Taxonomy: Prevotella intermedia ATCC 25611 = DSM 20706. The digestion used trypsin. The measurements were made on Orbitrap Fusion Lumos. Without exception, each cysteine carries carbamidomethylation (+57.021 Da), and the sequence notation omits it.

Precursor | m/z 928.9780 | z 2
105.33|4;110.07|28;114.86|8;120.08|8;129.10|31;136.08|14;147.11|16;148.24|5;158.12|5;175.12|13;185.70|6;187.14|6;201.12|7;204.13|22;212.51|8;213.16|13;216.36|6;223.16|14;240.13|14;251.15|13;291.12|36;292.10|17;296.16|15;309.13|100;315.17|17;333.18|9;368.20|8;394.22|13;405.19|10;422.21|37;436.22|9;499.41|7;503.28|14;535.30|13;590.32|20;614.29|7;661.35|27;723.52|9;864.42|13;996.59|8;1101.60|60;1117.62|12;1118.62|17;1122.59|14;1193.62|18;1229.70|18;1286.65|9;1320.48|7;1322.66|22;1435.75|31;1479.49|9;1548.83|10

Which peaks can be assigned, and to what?
ion	m/z
imm(H)	110.07
imm(F)	120.08
y_1-18	129.10
y_1	147.11
y_2	204.13
HI-28 internal	223.16
HI internal	251.15
b_3-18	291.12
b_3-17	292.10
b_3	309.13
y_3-18	315.17
y_3	333.18
a_4	394.22
b_4-17	405.19
b_4	422.21
y_5	503.28
b_5	535.30
y_6	590.32
y_7	661.35
y_12	1122.59
y_13	1193.62
y_14	1322.66
y_15	1435.75
y_16	1548.83

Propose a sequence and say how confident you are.
GNHIIEAGSGFLASGLEGK (0.99)

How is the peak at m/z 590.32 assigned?
m/z: 590.32 | Ion: y_6 | Description: the last 6 residues (SGLEGK), charge 1+

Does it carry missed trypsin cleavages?
None present.